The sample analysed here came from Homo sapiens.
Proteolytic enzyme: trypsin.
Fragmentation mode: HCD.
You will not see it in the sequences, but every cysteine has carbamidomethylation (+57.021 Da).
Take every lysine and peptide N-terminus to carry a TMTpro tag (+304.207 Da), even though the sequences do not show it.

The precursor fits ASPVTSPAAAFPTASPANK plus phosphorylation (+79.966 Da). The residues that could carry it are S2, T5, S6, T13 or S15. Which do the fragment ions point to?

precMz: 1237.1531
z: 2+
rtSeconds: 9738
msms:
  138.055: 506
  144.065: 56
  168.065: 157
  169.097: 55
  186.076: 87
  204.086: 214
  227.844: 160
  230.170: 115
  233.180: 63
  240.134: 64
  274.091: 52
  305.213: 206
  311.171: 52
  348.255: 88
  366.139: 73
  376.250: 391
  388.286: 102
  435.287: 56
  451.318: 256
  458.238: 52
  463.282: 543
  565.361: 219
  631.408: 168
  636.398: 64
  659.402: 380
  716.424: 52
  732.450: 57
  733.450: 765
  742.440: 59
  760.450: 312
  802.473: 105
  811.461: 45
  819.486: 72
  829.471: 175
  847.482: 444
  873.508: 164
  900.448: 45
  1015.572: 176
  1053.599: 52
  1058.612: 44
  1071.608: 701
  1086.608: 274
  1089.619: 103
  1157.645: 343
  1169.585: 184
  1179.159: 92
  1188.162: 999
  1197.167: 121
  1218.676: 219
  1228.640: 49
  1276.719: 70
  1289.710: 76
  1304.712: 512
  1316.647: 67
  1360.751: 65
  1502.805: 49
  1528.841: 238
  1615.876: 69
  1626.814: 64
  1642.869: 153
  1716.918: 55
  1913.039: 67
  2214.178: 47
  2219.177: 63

When tested against y5 at 900.448 and b13 at 1502.805, the placement at S15 holds and the placement at T13 does not. Modification at S15 explains b6 at 847.482, b10 at 1157.645 and b11 at 1304.712; modification at S6 does not. The fragment evidence, b6 at 847.482, b10 at 1157.645 and b11 at 1304.712, agrees with S15 but not with T5. The site of modification is S15; the peptide is ASPVTSPAAAFPTAS[Phospho]PANK.

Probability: 99%
Peaks accounted for: 451.318 = y1 | 565.361 = y2 | 636.398 = y3 | 733.450 = y4 | 900.448 = y5 | 1169.585 = y8 | 1316.647 = y9 | 1626.814 = y13 | 376.250 = b1 | 463.282 = b2 | 659.402 = b4 | 760.450 = b5 | 847.482 = b6 | 1015.572 = b8 | 1086.608 = b9 | 1157.645 = b10 | 1304.712 = b11 | 1502.805 = b13 | 716.424 = y4-NH3 | 802.473 = y5-H3PO4 | 873.508 = y6-H3PO4 | 1071.608 = y8-H3PO4 | 1218.676 = y9-H3PO4 | 1289.710 = y10-H3PO4 | 1360.751 = y11-H3PO4 | 1528.841 = y13-H3PO4 | 1615.876 = y14-H3PO4 | 1716.918 = y15-H3PO4 | 1913.039 = y17-H3PO4 | 742.440 = b5-H2O | 829.471 = b6-H2O | 1642.869 = b15-H3PO4 | 348.255 = a1 | 435.287 = a2 | 631.408 = a4 | 732.450 = a5 | 819.486 = a6 | 1058.612 = a9 | 1276.719 = a11 | 1188.162 = prec-H3PO4^2 | 1228.640 = prec-NH3^2 | 169.097 = PA internal | 240.134 = PAA internal | 311.171 = PAAA internal | 458.238 = PAAAF internal | 305.213 = intact tag